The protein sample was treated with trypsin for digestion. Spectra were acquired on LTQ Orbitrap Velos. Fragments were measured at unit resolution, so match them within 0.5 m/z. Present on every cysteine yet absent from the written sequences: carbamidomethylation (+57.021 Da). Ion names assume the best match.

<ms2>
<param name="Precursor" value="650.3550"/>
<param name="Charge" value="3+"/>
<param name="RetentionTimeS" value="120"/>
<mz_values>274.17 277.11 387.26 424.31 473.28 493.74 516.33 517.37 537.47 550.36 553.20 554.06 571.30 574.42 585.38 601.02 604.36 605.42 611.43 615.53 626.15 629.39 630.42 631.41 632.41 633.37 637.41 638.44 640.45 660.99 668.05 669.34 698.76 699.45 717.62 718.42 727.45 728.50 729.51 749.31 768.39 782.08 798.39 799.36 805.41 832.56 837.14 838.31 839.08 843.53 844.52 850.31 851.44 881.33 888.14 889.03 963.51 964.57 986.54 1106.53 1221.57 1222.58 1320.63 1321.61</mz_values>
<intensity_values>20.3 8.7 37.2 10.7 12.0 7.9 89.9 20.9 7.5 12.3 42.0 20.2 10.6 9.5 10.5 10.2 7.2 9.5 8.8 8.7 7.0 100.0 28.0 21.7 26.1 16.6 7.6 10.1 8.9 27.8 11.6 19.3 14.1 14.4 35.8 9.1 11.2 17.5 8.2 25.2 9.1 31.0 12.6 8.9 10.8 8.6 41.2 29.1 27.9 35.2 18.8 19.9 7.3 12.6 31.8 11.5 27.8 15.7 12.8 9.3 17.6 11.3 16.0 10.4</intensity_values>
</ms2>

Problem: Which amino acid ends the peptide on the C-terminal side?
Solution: Arginine (R).

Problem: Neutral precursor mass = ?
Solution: 1948.043 Da = 3 × (m/z − 1.00728).

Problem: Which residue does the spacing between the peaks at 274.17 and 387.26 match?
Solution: The gap comes to 113.09. The residue that fits is leucine or isoleucine (L/I), residue mass 113.08.

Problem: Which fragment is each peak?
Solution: 274.17 is y2+ | 387.26 is y3+ | 516.33 is y4+ | 629.39 is y5+ | 728.50 is y6+ | 843.53 is y7+ | 986.54 is y8+ | 493.74 is y8++ | 550.36 is y9++ | 601.02 is y10++ | 698.76 is y12++ | 837.14 is y14++ | 277.11 is b2+ | 424.31 is b3+ | 553.20 is b4+ | 749.31 is b6+ | 850.31 is b7+ | 963.51 is b8+ | 1106.53 is b9+ | 1221.57 is b10+ | 1320.63 is b11+ | 660.99 is b11++ | 717.62 is b12++ | 782.08 is b13++ | 888.14 is b15++ | 473.28 is b8-H2O++ | 611.43 is b10++ or y5-H2O+ | 517.37 is y4+ 13C | 630.42 is y5+ 13C | 729.51 is y6+ 13C | 844.52 is y7+ 13C | 851.44 is b7+ 13C | 964.57 is b8+ 13C | 1222.58 is b10+ 13C | 1321.61 is b11+ 13C

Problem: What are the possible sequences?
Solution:
  LYFEPVTLE[Methyl]DVLEIVR, 0.90

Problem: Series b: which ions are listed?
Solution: b2, b3, b4, b6, b7, b8, b9, b10, b11, b12, b13 and b15.

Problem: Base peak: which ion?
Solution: The ion y5+ accounts for m/z 629.39: the last 5 residues (LEIVR), charge 1+.

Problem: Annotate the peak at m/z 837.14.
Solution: The signal at m/z 837.14 is annotated y14++: the last 14 residues (FEPVTLEDVLEIVR), charge 2+.